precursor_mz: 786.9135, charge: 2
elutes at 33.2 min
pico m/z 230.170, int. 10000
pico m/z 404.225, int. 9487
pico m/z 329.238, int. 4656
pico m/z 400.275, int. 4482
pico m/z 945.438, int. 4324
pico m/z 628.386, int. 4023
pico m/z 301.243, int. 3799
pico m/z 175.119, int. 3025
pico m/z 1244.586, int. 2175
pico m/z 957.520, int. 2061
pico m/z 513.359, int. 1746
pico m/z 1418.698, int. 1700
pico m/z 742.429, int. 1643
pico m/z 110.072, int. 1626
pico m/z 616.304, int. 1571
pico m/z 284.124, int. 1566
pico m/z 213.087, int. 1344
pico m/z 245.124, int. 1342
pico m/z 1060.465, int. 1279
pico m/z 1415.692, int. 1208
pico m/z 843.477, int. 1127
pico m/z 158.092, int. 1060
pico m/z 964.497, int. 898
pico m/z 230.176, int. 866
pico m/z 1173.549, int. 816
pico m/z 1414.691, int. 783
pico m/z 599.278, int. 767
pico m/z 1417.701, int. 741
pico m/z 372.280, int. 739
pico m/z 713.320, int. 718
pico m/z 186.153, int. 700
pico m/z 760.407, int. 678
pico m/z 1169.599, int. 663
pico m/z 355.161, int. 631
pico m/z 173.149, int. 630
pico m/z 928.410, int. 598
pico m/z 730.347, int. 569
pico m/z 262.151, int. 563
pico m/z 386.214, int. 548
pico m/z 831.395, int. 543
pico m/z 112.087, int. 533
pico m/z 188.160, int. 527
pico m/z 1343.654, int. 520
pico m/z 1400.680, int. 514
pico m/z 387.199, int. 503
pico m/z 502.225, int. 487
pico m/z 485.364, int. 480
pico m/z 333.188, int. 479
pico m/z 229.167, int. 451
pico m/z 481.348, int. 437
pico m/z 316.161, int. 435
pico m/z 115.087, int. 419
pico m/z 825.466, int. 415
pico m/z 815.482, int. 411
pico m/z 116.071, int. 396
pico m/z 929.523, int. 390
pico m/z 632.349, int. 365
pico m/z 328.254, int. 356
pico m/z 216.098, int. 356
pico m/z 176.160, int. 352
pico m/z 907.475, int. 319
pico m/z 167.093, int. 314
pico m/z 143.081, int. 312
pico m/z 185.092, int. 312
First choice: (tmt)-VAIDNTNPDAASR
ID confidence: 99%
Modifications: a TMT 6/10/11-plex tag on the N-terminus
Calculated mass: 1571.8106 Da
Backbone bonds with an ion: 11 of 12
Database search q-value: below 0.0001
From protein: Bifunctional polynucleotide phosphatase/kinase (PNKP, Q96T60)
Protein positions: 419-431
Species: Homo sapiens
Stretches of unproven order: P8-D9
What each peak is: {"112.087": "R-NH3 immonium", "115.087": "AA-CO internal", "143.081": "AA internal", "158.092": "y1-NH3", "175.119": "y1", "185.092": "PD-CO internal", "213.087": "PD internal", "216.098": "NT internal", "230.170": "intact tag", "245.124": "y2-NH3", "262.151": "y2", "284.124": "PDA internal", "301.243": "a1", "316.161": "y3-NH3", "329.238": "b1", "333.188": "y3", "355.161": "PDAA internal", "372.280": "a2", "386.214": "y4-H2O", "387.199": "y4-NH3", "400.275": "b2", "404.225": "y4", "485.364": "a3", "502.225": "y5-NH3", "513.359": "b3", "599.278": "y6-NH3", "616.304": "y6", "628.386": "b4", "713.320": "y7-NH3", "730.347": "y7", "742.429": "b5", "815.482": "a6", "825.466": "b6-H2O", "831.395": "y8", "843.477": "b6", "928.410": "y9-NH3", "929.523": "a7", "945.438": "y9", "957.520": "b7", "1060.465": "y10", "1169.599": "b9", "1173.549": "y11", "1244.586": "y12"}

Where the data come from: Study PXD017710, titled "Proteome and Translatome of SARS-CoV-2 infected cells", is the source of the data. organism=Homo sapiens. Conditions of this sample: run type: fraction series; material: cells; fraction: 2. The proteins had been digested by trypsin. Instrument: Q Exactive HF, HCD.